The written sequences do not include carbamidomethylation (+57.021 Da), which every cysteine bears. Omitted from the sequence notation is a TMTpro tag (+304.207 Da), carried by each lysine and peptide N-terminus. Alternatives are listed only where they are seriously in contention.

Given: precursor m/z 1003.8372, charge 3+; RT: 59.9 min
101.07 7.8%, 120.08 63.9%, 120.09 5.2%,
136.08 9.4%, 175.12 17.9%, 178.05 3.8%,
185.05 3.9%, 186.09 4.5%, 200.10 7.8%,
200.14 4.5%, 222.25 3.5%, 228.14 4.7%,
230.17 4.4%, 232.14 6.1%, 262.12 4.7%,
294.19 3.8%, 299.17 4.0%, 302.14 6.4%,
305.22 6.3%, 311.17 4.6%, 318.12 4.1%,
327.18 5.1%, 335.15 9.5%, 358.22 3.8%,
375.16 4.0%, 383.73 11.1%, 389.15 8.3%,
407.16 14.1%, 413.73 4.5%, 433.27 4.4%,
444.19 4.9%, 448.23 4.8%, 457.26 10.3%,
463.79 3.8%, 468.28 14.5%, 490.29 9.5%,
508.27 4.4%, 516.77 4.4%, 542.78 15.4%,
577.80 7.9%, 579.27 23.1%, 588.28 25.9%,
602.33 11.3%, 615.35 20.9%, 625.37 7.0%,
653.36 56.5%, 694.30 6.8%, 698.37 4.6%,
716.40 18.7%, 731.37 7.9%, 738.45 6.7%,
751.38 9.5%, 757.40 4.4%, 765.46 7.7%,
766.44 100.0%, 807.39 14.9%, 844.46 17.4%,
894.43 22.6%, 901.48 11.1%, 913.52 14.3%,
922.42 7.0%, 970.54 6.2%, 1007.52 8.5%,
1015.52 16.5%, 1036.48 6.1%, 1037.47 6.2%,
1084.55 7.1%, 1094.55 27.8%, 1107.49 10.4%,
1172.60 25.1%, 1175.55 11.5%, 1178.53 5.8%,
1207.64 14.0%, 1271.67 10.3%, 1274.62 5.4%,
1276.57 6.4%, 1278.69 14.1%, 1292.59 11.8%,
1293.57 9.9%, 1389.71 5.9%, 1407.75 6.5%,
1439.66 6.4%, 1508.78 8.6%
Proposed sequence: YFTQGNCVNLTEALSLYEEQLGR
How sure: confident
Next best: none
Formula: C126[13C]7H206N32[15N]2O43S
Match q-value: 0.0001
Protein match: Spermine synthase (Sms, P97355)
Residues: 312-334
Taxon: Mus musculus
Neutral mass: 3008.490 Da
Order taken from the database: N9-L10, T11-E12, E19-L21
Peaks accounted for: 175.12 -> y1; 232.14 -> y2; 602.33 -> y5; 731.37 -> y6; 894.43 -> y7; 1007.52 -> y8; 1094.55 -> y9; 1207.64 -> y10; 1278.69 -> y11; 1508.78 -> y13; 468.28 -> b1; 615.35 -> b2; 716.40 -> b3; 844.46 -> b4; 901.48 -> b5; 1015.52 -> b6; 1175.55 -> b7; 1274.62 -> b8; 1389.71 -> y12-18; 299.17 -> QLG internal; 302.14 -> TEA internal; 101.07 -> imm Q; 120.08 -> imm F; 136.08 -> imm Y; 305.22 -> intact tag

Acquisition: Sample source (organism): Mus musculus. Conditions of this sample: material: medial prefrontal cortex. The peptides come from proteins digested with trypsin. The instrument in this experiment was Orbitrap Fusion Lumos.